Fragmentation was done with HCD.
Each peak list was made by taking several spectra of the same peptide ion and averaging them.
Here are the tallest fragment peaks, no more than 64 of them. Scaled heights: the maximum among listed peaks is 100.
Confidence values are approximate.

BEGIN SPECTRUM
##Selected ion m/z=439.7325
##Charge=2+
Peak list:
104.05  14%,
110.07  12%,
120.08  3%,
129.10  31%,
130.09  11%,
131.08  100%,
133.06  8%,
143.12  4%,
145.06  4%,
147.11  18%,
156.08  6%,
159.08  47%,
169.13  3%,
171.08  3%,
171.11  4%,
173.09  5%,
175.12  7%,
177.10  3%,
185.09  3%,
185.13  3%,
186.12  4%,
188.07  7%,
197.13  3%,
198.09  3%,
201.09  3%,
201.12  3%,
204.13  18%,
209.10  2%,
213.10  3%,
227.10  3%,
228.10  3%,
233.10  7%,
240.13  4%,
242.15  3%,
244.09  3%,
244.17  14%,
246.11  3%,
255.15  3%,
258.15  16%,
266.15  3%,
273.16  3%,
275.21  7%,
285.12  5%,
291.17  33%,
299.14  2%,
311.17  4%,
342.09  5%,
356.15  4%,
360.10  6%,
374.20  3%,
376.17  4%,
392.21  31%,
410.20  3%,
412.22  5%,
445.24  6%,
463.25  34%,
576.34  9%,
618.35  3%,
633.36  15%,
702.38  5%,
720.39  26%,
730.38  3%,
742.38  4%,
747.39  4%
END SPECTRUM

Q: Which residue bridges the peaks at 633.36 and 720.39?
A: The two peaks differ by 87.03; this matches serine (S), residue mass 87.03.

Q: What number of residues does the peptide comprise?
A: It has 10 residues.

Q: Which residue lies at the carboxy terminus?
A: Lysine, i.e. K.

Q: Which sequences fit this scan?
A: SASGLATSGK
Estimated confidence: high, 99%

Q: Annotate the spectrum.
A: 129.10 y1-H2O, 130.09 y1-NH3, 131.08 a2, 143.12 int(GL-CO), 145.06 int(SG), 147.11 y1, 159.08 b2, 171.11 int(GL), 173.09 int(AT), 185.13 int(LA), 186.12 y2-H2O, 204.13 y2, 228.10 b3-H2O, 240.13 int(SGL-H2O), 242.15 int(GLA), 246.11 b3, 258.15 int(SGL), 273.16 y3-H2O, 285.12 b4-H2O, 291.17 y3, 374.20 y4-H2O, 392.21 y4, 445.24 y5-H2O, 463.25 y5, 576.34 y6, 633.36 y7, 702.38 y8-H2O, 720.39 y8

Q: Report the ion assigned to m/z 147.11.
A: m/z 147.11 represents y1, namely the last residue (K), charge 1+.